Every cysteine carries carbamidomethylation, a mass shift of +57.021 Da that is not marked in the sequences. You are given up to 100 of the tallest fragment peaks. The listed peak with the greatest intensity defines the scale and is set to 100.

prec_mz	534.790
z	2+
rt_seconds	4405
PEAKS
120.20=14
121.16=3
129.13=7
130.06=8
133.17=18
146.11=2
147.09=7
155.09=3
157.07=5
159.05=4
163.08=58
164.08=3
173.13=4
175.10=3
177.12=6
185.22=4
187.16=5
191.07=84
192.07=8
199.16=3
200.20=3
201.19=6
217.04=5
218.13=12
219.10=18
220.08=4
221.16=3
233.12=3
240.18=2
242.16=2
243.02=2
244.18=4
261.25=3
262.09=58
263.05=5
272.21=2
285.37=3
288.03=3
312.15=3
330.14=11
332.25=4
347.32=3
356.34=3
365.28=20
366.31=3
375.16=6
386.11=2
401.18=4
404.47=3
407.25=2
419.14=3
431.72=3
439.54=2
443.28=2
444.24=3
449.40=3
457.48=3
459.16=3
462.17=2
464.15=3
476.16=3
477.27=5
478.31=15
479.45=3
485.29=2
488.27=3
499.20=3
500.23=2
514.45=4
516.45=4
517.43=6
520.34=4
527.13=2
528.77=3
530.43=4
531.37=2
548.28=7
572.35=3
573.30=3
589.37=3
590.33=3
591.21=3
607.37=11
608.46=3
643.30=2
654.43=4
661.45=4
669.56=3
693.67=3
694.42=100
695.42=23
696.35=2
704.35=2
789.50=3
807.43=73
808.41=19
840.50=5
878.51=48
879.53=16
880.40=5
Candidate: (+43.01)-FAISELFAK, fairly confident, 85%
Modifications: carbamylation on the N-terminus
Explained intensity: 67%
Bonds covered: 8 of 8
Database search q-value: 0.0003
Protein match: Nucleolin (Ncl, P09405)
Location: 327-335
Fragment ions: Imm-F = 120.20, y1-H2O = 129.13, y1-NH3 = 130.06, y1 = 147.09, a1 = 163.08, b1 = 191.07, y2 = 218.13, b2-H2O = 244.18, b2 = 262.09, y3 = 365.28, y3 13C = 366.31, b3 = 375.16, b4-H2O = 444.24, b4 = 462.17, y4 = 478.31, y4 13C = 479.45, y5-NH3 = 590.33, y5 = 607.37, y5 13C = 608.46, y6 = 694.42, y6 13C = 695.42, b6 = 704.35, y7 = 807.43, y7 13C = 808.41, y8 = 878.51, y8 13C = 879.53

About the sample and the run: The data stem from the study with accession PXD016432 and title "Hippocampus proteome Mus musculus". Sample: Mus musculus. Protein cleavage by trypsin. Instrument used: Orbitrap Fusion ETD. Fragmentation used: HCD. The fragment scans are low resolution (about ±0.5 m/z).